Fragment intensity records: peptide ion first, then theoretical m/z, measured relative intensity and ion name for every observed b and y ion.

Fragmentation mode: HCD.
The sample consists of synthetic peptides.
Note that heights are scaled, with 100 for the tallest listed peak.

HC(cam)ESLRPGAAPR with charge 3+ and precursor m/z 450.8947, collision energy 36
175.119 14 y1
272.172 6 y2
284.664 8 y6^2
298.097 16 b2
343.209 3 y3
362.714 2 y7^2
392.182 3 b6^2
414.246 4 y4
419.256 3 y8^2
427.139 2 b3
462.772 20 y9^2
469.219 1 b8^2
471.267 11 y5
504.738 4 b9^2
514.171 5 b4
527.294 31 y10^2
540.256 3 b10^2
568.320 67 y6
607.309 100 y11^2
627.255 2 b5

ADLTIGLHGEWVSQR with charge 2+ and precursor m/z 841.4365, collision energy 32
175.119 19 y1
187.071 6 b2
300.155 18 b3
390.210 14 y3
401.203 29 b4
489.278 6 y4
499.744 27 y8^2
556.286 6 y9^2
571.309 8 b6
584.797 21 y10^2
641.339 21 y11^2
675.357 21 y5
691.862 12 y12^2
748.404 23 y13^2
804.400 9 y6
821.452 8 b8
861.421 71 y7
998.480 69 y8
1007.516 5 b10
1111.564 17 y9
1168.586 100 y10
1193.595 5 b11
1281.670 23 y11
1382.718 10 y12

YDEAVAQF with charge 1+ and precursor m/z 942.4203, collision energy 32
279.098 63 b2
294.145 14 y2
365.182 6 y3
408.140 67 b3
479.177 100 b4
578.246 15 b5
649.283 6 b6

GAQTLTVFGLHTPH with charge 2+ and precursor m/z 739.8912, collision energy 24
156.077 20 y1
253.130 35 y2
257.124 15 b3
354.177 29 y3
471.256 20 b5
491.236 23 y4
611.833 23 y11^2
661.342 23 y6
675.862 30 y12^2
808.410 77 y7
907.478 32 y8
1008.526 100 y9
1121.610 25 y10
1222.658 32 y11

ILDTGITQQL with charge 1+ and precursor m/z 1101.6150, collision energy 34
132.102 5 y1
227.175 18 b2
260.160 43 y2
342.202 30 b3
388.219 6 y3
443.250 12 b4
489.267 9 y4
500.271 100 b5
613.356 23 b6
714.403 12 b7
760.420 5 y7
842.462 7 b8
970.520 5 b9

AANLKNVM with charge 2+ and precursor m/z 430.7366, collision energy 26
143.081 48 b2
150.058 100 y1
249.127 11 y2
257.124 25 b3
359.699 11 y6^2
370.208 11 b4
395.218 5 y7^2
491.265 41 y4
498.303 9 b5
604.349 25 y5
612.346 58 b6
711.415 72 b7
718.392 73 y6
789.429 13 y7

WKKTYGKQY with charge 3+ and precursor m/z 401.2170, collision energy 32
182.081 100 y1
272.666 2 b4^2
310.140 30 y2
315.182 16 b2
329.663 7 y5^2
438.235 23 y3
443.277 6 b3
444.235 24 y7^2
446.756 23 b7^2
495.256 54 y4
508.282 75 y8^2
510.785 9 b8^2
544.324 5 b4
658.320 23 y5
759.367 29 y6
764.409 3 b6
887.462 10 y7
892.504 6 b7

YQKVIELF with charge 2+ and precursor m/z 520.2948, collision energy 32
166.086 100 y1
279.170 24 y2
292.129 23 b2
381.213 5 b6^2
420.224 6 b3
519.293 18 b4
632.377 11 b5
748.460 13 y6
761.419 27 b6
874.503 9 b7

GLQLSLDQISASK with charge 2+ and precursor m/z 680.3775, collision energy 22
147.113 5 y1
171.113 20 b2
234.145 14 y2
299.171 86 b3
305.182 14 y3
392.214 35 y4
412.255 28 b4
499.287 19 b5
505.298 9 y5
595.325 44 y11^2
612.372 7 b6
633.357 9 y6
651.867 1 y12^2
727.398 3 b7
748.384 47 y7
855.457 4 b8
861.468 38 y8
948.500 100 y9
968.541 11 b9
1055.573 5 b10
1061.584 61 y10
1126.610 3 b11
1189.642 6 y11
1213.642 1 b12

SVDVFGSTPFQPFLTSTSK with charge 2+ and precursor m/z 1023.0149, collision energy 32
187.108 39 b2
234.145 8 y2
302.135 100 b3
335.193 6 y3
401.203 23 b4
422.225 12 y4
523.272 24 y5
636.356 12 y6
880.477 91 y8
1008.536 6 y9
1155.604 7 y10
1252.657 78 y11
1353.705 13 y12
1497.758 24 y14
1644.827 10 y15